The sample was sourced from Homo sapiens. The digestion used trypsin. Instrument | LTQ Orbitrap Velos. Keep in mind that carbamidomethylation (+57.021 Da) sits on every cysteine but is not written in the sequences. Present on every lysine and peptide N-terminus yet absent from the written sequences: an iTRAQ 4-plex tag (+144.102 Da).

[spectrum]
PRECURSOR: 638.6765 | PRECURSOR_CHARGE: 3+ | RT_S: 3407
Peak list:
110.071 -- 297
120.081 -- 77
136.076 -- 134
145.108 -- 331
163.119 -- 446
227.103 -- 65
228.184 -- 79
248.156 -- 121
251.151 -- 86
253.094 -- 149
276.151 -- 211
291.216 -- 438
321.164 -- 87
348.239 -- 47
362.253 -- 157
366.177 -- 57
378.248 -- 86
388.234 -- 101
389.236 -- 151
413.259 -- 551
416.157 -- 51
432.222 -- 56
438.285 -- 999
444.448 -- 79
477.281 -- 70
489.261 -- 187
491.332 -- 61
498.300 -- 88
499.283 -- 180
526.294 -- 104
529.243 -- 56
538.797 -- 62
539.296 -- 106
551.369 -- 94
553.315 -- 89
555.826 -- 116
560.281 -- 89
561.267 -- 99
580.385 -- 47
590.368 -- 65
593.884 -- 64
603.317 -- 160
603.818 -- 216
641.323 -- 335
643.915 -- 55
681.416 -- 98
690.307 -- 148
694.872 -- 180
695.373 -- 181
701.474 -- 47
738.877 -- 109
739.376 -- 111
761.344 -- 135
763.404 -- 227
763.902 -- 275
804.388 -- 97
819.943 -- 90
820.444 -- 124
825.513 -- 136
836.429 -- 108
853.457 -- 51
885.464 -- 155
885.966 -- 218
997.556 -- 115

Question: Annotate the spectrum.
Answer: 291.216 -> y1, 438.285 -> y2, 553.315 -> y3, 825.513 -> y4, 413.259 -> y4(2+), 997.556 -> y6, 499.283 -> y6(2+), 555.826 -> y7(2+), 694.872 -> y9(2+), 763.404 -> y10(2+), 819.943 -> y11(2+), 276.151 -> b1, 389.236 -> b2, 526.294 -> b3, 641.323 -> b4, 321.164 -> b4(2+), 804.388 -> b5, 738.877 -> b10(2+), 248.156 -> a1, 498.300 -> a3, 251.151 -> int. LH, 253.094 -> int. HD, 366.177 -> int. LHD, 388.234 -> int. DK, 416.157 -> int. HDY, 529.243 -> int. LHDY, 560.281 -> int. GDKD, 110.071 -> immonium H, 120.081 -> immonium F, 136.076 -> immonium Y, 145.108 -> tag ion, 695.373 -> y9(2+) M+1, 739.376 -> b10(2+) M+1, 763.902 -> y10(2+) M+1, 820.444 -> y11(2+) M+1

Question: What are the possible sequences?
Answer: MLHDYIGDKDFK
Probability correct: 99%
Other possibilities: nothing close

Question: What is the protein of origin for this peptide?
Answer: Puromycin-sensitive aminopeptidase-like protein (NPEPPSL1, A6NEC2), residues 447 to 458 (other genes whose proteins hold it: 1).